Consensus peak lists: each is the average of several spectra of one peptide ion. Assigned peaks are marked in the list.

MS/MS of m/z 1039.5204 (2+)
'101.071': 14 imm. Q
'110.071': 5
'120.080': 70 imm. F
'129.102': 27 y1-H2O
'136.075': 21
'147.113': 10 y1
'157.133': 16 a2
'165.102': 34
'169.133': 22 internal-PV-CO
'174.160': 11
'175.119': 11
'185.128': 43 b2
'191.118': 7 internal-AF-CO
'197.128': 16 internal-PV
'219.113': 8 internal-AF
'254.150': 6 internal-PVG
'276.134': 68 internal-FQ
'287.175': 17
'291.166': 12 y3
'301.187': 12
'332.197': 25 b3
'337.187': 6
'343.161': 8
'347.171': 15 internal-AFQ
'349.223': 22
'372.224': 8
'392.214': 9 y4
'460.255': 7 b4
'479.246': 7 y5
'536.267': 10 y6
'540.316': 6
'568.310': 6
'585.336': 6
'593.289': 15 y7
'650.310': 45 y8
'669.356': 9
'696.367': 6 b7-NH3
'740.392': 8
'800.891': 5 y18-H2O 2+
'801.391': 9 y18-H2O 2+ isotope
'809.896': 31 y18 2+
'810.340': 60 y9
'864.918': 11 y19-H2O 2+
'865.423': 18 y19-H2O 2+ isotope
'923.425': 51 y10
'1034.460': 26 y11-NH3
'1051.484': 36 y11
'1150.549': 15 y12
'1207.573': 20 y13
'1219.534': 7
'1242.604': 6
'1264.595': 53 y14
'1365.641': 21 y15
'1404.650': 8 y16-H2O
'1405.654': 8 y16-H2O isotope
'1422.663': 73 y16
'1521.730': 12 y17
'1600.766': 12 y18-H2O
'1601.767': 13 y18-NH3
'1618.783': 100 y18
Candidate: IAFQPVGTGGVQLC[Carbamidomethyl]GGGSTGSK (high, 99%)
Share of listed intensity explained: 84%
Cleavages seen: 19 of 21
Protein: Corneodesmosin (CDSN, Q15517)
Protein's organism: Homo sapiens

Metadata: The biological material was derived from Homo sapiens. Fragment ions were generated by HCD.